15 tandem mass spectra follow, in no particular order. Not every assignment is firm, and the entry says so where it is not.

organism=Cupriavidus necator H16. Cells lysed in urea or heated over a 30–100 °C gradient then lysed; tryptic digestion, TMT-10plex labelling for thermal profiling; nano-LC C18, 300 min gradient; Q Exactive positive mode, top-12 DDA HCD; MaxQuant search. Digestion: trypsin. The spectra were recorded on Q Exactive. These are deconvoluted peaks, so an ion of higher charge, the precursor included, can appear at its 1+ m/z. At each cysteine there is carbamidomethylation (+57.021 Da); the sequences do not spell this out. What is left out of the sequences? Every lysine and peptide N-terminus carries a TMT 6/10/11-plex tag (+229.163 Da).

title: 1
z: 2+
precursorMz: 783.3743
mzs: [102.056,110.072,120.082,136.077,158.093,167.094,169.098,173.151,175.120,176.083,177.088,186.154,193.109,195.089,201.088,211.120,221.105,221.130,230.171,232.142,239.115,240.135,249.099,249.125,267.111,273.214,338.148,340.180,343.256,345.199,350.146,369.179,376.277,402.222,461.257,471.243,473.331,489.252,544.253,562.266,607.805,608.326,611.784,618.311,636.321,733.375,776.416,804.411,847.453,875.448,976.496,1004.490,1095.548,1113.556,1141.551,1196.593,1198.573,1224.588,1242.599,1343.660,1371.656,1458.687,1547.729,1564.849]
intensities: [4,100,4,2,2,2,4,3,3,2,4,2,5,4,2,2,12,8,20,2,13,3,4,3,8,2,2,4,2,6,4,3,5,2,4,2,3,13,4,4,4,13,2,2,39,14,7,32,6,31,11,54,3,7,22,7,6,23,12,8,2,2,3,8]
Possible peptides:
1) DGSFPAAEHTFSA, 99%
Calculated monoisotopic mass: 1564.7361 Da; Explained intensity: 85%
Marked peaks: 177.088 is y2 +SA; 562.266 is y5 +HTF; 345.199 is b1 +D; 402.222 is b2 +G; 489.252 is b3 +S; 636.321 is b4 +F; 733.375 is b5 +P; 804.411 is b6 +A; 875.448 is b7 +A; 1004.490 is b8 +E; 1141.551 is b9 +H; 1242.599 is b10 +T; 544.253 is y5-H2O; 471.243 is b3-H2O; 618.311 is b4-H2O; 1224.588 is b10-H2O; 1371.656 is b11-H2O; 1458.687 is b12-H2O; 461.257 is a3; 608.326 is a4; 776.416 is a6; 847.453 is a7; 976.496 is a8; 1113.556 is a9; 169.098 is PA internal; 201.088 is AE internal; 211.120 is HT-CO internal; 221.105 is HT-H2O internal; 221.130 is TF-CO internal; 239.115 is HT internal; 240.135 is PAA internal; 249.099 is EH-H2O internal; 249.125 is TF internal; 267.111 is EH internal; 338.148 is AEH internal; 369.179 is PAAE internal; 102.056 is imm(E); 110.072 is imm(H); 120.082 is imm(F); 230.171 is whole tag

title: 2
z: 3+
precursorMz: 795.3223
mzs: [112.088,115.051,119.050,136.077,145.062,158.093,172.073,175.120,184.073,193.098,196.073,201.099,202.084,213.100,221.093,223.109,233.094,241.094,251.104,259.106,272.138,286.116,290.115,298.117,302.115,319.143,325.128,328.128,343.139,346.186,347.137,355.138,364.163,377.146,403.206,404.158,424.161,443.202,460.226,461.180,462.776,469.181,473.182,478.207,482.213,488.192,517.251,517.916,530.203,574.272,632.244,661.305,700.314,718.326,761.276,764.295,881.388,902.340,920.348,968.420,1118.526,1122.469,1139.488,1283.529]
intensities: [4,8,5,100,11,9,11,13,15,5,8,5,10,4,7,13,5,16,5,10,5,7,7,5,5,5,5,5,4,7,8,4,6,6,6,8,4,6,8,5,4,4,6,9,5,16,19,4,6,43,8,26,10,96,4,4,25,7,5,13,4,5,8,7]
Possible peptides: no reliable match

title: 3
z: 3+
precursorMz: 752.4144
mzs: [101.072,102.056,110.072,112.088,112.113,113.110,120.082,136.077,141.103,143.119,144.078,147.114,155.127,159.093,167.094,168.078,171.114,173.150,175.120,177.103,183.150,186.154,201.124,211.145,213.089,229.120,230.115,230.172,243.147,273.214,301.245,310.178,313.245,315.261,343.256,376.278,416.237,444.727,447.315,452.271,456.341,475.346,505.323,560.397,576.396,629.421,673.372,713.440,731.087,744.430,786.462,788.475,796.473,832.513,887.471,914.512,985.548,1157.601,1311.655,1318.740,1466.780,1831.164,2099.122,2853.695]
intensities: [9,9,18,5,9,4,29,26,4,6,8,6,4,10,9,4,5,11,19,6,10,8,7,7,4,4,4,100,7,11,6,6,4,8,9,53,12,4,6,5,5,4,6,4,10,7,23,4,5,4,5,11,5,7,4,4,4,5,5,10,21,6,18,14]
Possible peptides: none found

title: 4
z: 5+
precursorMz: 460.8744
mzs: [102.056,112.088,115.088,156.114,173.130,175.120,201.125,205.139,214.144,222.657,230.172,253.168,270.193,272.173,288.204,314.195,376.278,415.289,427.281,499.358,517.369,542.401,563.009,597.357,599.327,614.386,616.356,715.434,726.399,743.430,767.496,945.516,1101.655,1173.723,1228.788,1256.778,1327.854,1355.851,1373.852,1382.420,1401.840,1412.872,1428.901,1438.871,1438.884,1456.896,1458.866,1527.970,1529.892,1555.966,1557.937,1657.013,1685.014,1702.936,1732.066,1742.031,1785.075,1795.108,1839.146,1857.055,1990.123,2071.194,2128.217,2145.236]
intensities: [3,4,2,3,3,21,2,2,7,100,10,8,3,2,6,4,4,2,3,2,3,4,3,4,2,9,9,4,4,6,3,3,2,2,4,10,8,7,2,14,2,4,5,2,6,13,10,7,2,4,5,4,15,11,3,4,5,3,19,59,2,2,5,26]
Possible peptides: unassigned

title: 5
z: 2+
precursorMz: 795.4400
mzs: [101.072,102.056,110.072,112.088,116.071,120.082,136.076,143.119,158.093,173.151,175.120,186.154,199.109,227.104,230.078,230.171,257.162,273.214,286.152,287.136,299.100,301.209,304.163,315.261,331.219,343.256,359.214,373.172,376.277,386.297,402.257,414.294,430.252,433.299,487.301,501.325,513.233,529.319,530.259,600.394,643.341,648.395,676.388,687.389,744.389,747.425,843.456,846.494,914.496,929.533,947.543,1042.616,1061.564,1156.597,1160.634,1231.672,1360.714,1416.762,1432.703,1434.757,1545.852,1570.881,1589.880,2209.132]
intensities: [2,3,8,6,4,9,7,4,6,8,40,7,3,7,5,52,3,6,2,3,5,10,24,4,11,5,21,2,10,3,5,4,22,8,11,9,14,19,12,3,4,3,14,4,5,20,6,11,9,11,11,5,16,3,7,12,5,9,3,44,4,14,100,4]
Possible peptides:
1) EAVFAVTIPEER, 99%
Calculated monoisotopic mass: 1588.8664 Da; Explained intensity: 71%
Marked peaks: 175.120 is y1 +R; 304.163 is y2 +E; 530.259 is y4 +PE; 643.341 is y5 +I; 744.389 is y6 +T; 843.456 is y7 +V; 914.496 is y8 +A; 1061.564 is y9 +F; 1160.634 is y10 +V; 1231.672 is y11 +A; 359.214 is b1 +E; 430.252 is b2 +A; 529.319 is b3 +V; 676.388 is b4 +F; 747.425 is b5 +A; 846.494 is b6 +V; 947.543 is b7 +T; 158.093 is y1-NH3; 286.152 is y2-H2O; 287.136 is y2-NH3; 513.233 is y4-NH3; 929.533 is b7-H2O; 1042.616 is b8-H2O; 331.219 is a1; 402.257 is a2; 501.325 is a3; 648.395 is a4; 1589.880 is precursor; 199.109 is PE-CO internal; 227.104 is PE internal; 102.056 is imm(E); 112.088 is imm(R-NH3); 120.082 is imm(F); 230.171 is whole tag

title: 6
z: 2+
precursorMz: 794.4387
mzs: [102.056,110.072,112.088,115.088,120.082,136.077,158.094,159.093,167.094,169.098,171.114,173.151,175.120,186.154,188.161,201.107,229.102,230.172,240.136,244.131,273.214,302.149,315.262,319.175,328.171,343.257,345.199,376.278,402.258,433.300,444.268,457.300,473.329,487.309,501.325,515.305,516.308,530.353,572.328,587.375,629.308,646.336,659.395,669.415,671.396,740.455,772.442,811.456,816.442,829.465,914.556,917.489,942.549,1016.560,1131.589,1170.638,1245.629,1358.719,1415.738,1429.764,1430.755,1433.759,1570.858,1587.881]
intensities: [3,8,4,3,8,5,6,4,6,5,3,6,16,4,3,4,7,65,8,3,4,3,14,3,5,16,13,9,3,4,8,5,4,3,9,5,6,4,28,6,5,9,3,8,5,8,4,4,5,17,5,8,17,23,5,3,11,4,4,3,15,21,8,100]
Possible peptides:
1) LNDVTGLPMVSGR, 99%
Calculated monoisotopic mass: 1586.8653 Da; Explained intensity: 63%
Marked peaks: 175.120 is y1 +R; 319.175 is y3 +SG; 646.336 is y6 +PMV; 816.442 is y8 +GL; 917.489 is y9 +T; 1016.560 is y10 +V; 1131.589 is y11 +D; 1245.629 is y12 +N; 343.257 is b1 +L; 457.300 is b2 +N; 572.328 is b3 +D; 671.396 is b4 +V; 772.442 is b5 +T; 829.465 is b6 +G; 942.549 is b7 +L; 1170.638 is b9 +PM; 158.094 is y1-NH3; 302.149 is y3-NH3; 629.308 is y6-NH3; 811.456 is b6-H2O; 315.262 is a1; 914.556 is a7; 1587.881 is precursor; 244.131 is VSG internal; 328.171 is PMV internal; 112.088 is imm(R-NH3); 230.172 is whole tag

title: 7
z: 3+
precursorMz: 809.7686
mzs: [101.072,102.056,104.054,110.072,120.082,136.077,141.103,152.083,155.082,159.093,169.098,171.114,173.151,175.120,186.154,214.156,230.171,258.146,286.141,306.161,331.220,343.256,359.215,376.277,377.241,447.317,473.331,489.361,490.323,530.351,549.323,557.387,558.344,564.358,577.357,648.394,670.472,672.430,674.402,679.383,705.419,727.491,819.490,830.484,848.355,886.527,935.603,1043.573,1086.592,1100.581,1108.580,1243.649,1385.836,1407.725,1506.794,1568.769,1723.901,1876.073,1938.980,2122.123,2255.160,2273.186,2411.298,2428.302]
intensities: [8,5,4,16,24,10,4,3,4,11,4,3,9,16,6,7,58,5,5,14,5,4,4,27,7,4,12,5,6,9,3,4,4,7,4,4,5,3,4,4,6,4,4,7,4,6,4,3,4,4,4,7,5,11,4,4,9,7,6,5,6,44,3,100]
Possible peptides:
1) TFAVWGLAFKPNTDDMR, 60%
Marked peaks: 175.120 is y1 +R; 306.161 is y2 +M; 848.355 is y7; 331.220 is b1 +T; 549.323 is b3 +FA; 648.394 is b4 +V; 2122.123 is b15; 830.484 is b11-NH3 2+; 104.054 is imm(M); 120.082 is imm(F); 159.093 is imm(W); 230.171 is whole tag

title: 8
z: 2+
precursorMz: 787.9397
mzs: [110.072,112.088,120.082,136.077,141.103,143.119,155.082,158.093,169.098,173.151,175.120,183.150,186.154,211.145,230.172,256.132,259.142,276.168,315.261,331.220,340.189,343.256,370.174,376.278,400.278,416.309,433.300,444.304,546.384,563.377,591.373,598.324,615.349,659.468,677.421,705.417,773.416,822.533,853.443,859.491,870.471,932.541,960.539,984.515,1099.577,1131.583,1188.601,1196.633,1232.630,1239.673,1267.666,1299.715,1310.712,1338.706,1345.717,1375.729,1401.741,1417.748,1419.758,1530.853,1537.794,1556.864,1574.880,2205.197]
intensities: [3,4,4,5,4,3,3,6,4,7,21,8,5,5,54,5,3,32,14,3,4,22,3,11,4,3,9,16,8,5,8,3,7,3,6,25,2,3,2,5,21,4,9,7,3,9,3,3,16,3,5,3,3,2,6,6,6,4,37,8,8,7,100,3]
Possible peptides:
1) LTFNPGTPIETR, 99%
Calculated monoisotopic mass: 1573.8667 Da; Explained intensity: 69%
Marked peaks: 175.120 is y1 +R; 276.168 is y2 +T; 615.349 is y5 +PIE; 773.416 is y7 +GT; 870.471 is y8 +P; 984.515 is y9 +N; 1131.583 is y10 +F; 1232.630 is y11 +T; 343.256 is b1 +L; 444.304 is b2 +T; 591.373 is b3 +F; 705.417 is b4 +N; 859.491 is b6 +PG; 960.539 is b7 +T; 1299.715 is b10 +PIE; 158.093 is y1-NH3; 259.142 is y2-NH3; 598.324 is y5-NH3; 853.443 is y8-NH3; 315.261 is a1; 416.309 is a2; 563.377 is a3; 677.421 is a4; 932.541 is a7; 1574.880 is precursor; 256.132 is PGT internal; 340.189 is PIE internal; 370.174 is NPGT internal; 112.088 is imm(R-NH3); 120.082 is imm(F); 230.172 is whole tag

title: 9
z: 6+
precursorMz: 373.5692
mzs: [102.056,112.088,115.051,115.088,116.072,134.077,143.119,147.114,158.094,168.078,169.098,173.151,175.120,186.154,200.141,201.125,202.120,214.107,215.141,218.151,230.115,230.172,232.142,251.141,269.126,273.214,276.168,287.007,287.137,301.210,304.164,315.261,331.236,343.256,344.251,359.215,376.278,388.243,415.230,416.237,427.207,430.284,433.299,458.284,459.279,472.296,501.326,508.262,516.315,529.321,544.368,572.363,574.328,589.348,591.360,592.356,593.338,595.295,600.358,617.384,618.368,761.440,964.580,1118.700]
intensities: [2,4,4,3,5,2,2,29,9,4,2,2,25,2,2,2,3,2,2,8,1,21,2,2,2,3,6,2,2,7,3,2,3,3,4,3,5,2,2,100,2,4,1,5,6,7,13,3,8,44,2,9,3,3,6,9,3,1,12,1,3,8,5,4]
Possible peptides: no confident match

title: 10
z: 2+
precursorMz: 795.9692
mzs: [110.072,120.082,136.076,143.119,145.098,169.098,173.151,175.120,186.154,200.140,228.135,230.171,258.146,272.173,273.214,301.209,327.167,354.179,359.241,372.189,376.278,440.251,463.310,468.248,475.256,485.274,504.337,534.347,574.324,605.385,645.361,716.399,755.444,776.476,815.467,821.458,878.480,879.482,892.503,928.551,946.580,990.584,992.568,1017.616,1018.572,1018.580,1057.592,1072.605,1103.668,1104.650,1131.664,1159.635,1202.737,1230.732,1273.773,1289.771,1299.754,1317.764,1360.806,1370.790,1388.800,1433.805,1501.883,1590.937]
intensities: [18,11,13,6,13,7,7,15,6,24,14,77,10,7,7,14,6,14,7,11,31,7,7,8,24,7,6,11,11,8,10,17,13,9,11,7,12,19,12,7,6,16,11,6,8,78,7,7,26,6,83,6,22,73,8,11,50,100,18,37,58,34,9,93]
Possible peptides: none found

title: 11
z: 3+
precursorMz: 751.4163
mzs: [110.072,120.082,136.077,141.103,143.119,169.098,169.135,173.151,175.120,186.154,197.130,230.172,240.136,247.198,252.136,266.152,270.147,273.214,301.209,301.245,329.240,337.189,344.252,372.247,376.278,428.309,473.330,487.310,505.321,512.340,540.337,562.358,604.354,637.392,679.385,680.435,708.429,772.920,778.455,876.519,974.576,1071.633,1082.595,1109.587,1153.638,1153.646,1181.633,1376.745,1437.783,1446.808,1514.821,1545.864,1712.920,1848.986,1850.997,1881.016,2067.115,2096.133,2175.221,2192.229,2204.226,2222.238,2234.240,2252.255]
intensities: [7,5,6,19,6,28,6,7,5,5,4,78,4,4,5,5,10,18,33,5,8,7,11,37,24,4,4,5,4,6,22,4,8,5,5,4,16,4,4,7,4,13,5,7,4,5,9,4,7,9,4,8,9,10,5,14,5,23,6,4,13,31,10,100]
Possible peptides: unknown

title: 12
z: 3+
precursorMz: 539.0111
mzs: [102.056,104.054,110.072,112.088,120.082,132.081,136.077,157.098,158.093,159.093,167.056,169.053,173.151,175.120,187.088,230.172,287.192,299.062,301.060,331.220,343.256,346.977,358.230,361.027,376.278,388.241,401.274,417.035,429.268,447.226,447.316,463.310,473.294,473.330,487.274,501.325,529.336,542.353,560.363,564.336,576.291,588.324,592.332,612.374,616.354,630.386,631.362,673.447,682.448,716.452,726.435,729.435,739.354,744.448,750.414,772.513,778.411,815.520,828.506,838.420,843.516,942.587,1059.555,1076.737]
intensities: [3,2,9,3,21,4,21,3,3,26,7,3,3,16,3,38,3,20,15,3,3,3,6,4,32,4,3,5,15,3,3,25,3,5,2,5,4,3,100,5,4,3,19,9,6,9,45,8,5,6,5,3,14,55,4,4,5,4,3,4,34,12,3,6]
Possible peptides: unidentified

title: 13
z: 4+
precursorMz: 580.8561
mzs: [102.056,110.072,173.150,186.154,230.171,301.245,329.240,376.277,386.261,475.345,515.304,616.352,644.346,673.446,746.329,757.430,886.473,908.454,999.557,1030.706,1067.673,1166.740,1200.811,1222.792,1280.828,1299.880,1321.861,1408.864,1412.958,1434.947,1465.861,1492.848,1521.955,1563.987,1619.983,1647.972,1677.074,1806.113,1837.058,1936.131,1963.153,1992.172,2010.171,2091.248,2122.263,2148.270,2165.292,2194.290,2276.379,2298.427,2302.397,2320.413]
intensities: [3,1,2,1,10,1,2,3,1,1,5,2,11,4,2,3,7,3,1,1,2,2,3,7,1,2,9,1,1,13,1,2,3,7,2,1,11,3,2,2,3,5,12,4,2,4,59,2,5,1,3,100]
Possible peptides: none found

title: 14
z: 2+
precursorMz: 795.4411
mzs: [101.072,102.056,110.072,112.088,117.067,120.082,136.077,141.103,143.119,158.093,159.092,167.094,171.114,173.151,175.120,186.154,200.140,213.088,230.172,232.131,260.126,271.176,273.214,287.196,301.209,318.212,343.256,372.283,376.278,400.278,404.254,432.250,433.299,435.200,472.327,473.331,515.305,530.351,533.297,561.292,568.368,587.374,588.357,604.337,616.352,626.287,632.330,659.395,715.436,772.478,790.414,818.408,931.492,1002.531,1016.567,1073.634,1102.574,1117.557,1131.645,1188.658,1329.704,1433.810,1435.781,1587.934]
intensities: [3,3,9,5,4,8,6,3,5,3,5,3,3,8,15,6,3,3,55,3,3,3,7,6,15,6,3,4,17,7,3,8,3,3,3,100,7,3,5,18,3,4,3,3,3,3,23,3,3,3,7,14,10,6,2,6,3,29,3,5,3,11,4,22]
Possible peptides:
1) AMEAWLADPK, 99%
Calculated monoisotopic mass: 1588.8689 Da; Explained intensity: 63%
Marked peaks: 376.278 is y1 +K; 473.331 is y2 +P; 588.357 is y3 +D; 659.395 is y4 +A; 772.478 is y5 +L; 515.305 is y7 2+ +AW; 301.209 is b1 +A; 432.250 is b2 +M; 561.292 is b3 +E; 632.330 is b4 +A; 818.408 is b5 +W; 931.492 is b6 +L; 1002.531 is b7 +A; 1117.557 is b8 +D; 273.214 is a1; 404.254 is a2; 533.297 is a3; 604.337 is a4; 790.414 is a5; 213.088 is DP internal; 102.056 is imm(E); 159.092 is imm(W); 230.172 is whole tag

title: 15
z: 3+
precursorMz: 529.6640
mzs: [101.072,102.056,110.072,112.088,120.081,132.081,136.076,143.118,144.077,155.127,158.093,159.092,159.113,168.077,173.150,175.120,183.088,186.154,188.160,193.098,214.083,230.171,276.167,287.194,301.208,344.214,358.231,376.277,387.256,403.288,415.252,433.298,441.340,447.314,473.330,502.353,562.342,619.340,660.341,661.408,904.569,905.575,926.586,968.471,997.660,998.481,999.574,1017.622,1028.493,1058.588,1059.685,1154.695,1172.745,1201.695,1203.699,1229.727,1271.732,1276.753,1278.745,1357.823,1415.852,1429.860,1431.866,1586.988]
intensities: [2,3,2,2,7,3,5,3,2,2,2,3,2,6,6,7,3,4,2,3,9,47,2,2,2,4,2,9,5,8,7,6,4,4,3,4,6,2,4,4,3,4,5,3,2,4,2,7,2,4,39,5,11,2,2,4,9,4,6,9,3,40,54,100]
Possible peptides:
1) GGAPGKVEGK, 85%
Calculated monoisotopic mass: 1585.9760 Da; Explained intensity: 41%
Marked peaks: 376.277 is y1 +K; 433.298 is y2 +G; 562.342 is y3 +E; 661.408 is y4 +V; 1172.745 is y7 +PGK; 287.194 is b1 +G; 344.214 is b2 +G; 415.252 is b3 +A; 926.586 is b6 +PGK; 1154.695 is b8 +VE; 387.256 is a3; 1586.988 is precursor; 102.056 is imm(E); 230.171 is whole tag